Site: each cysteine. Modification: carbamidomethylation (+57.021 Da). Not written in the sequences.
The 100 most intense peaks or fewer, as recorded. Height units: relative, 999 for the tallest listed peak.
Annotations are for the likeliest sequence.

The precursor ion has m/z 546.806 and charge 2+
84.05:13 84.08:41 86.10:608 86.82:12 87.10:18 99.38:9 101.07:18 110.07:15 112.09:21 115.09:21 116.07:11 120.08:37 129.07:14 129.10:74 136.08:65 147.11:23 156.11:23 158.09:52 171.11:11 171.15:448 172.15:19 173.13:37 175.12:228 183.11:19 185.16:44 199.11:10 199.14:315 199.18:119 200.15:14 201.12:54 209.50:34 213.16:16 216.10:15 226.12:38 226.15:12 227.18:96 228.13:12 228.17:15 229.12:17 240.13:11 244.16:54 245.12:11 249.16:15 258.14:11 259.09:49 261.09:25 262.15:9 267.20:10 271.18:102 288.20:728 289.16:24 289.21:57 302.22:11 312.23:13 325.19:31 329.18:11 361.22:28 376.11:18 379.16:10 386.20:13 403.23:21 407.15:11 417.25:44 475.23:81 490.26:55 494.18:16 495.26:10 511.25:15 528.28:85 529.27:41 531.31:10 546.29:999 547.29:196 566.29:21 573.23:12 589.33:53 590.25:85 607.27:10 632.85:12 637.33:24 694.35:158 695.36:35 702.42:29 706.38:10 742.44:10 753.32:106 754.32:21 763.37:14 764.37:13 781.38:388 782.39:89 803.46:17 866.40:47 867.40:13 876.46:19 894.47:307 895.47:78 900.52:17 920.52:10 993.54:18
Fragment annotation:
m/z 175.12: y1 +R
m/z 288.20: y2 +L
m/z 403.23: y3 +D
m/z 566.29: y4 +Y
m/z 637.33: y5 +A
m/z 694.35: y6 +G
m/z 781.38: y7 +S
m/z 894.47: y8 +I
m/z 993.54: y9 +V
m/z 199.14: b2 +VV
m/z 312.23: b3 +I
m/z 158.09: y1-NH3
m/z 271.18: y2-NH3
m/z 386.20: y3-NH3
m/z 763.37: y7-H2O
m/z 876.46: y8-H2O
m/z 171.15: a2
m/z 101.07: internal GA-CO
m/z 129.07: internal GA
m/z 173.13: internal IS-CO
m/z 183.11: internal IS-H2O
m/z 185.16: internal VI-CO
m/z 201.12: internal IS
m/z 213.16: internal VI
m/z 216.10: internal SGA
m/z 229.12: internal DL
m/z 240.13: internal ISG-H2O
m/z 258.14: internal ISG
m/z 329.18: internal ISGA
m/z 379.16: internal SGAY
m/z 407.15: internal GAYD
m/z 86.10: imm(L/I)
m/z 112.09: imm(R-NH3)
m/z 136.08: imm(Y)
m/z 87.10: imm(L/I) M+1
m/z 172.15: a2 M+1
m/z 200.15: b2 M+1
m/z 289.21: y2 M+1
m/z 695.36: y6 M+1
m/z 782.39: y7 M+1
m/z 895.47: y8 M+1
Best match: VVISGAYDLR 0.99
Monoisotopic mass: 1091.5975 Da
Backbone bonds with an ion: 9 of 9
Precursor neutral mass: 1091.597 Da
Order taken from the database: none
Likely also present: KVPQVSTPTLVEVSR (3+), giving b2 228.17, y2 262.15, y3 361.22, y4 490.26, y5 589.33, y6 702.42, y7 803.46, y8 900.52

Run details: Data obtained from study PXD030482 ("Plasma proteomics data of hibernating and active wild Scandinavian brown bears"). organism=Ursus arctos arctos. Protease used: trypsin. Instrument and fragmentation method: Q Exactive HF, HCD.